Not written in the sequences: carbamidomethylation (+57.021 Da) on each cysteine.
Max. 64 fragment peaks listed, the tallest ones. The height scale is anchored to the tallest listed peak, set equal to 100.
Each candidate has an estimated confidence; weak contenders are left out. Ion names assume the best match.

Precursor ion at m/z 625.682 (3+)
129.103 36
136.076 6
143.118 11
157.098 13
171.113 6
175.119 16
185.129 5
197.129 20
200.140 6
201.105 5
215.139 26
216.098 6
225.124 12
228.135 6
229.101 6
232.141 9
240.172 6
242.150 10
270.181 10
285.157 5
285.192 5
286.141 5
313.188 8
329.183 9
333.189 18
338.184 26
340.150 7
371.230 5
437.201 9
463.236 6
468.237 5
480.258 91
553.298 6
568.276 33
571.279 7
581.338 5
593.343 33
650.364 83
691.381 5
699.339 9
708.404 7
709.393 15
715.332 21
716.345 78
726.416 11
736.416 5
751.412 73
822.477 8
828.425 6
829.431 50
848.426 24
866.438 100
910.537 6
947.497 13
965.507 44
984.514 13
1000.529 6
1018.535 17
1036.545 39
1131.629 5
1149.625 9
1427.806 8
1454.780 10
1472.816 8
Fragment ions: 129.10 a_2; 143.12 int(LG-28); 157.10 b_2; 171.11 int(LG); 175.12 y_1; 185.13 int(AI); 197.13 int(LT-18); 200.14 int(NL-28); 215.14 int(LT); 216.10 int(TN); 228.14 int(NL); 232.14 y_2; 242.15 int(LGA); 270.18 b_3; 285.16 int(NLG); 286.14 int(AVD); 313.19 int(GAIA); 329.18 int(LTN); 333.19 y_3; 371.23 b_4; 463.24 y_4-17; 480.26 y_4; 593.34 y_5; 650.36 y_6; 708.40 b_8-18; 709.39 b_8-17; 726.42 b_8; 751.41 y_7; 822.48 b_9-17; 848.43 y_8-18; 866.44 y_8; 910.54 b_10; 947.50 y_9-18; 965.51 y_9; 1018.54 y_10-18; 1036.55 y_10; 1131.63 y_11-18; 1149.63 y_11
Top hit: GVLTNLGAIAVDTGIFTGR [99%]
Mods: none
Formula: C83H139N23O26
Share of listed intensity explained: 69%
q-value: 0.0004
Observed mass: 1874.024 Da
Residues the ladder does not order: G1-V2, N5-A8

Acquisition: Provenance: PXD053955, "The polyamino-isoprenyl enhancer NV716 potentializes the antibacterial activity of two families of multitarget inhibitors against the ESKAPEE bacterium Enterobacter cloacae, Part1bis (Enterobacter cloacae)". Species of origin: Enterobacter cloacae. Sample conditions: strain: ATCC 23355; material: cell lysate; extract: streptavidin enrichment of click-labelled proteins. The proteins underwent trypsin digestion. For these measurements the instrument was Q Exactive Plus. Where isotope peaks gave a fragment's charge, it was converted to its singly charged m/z.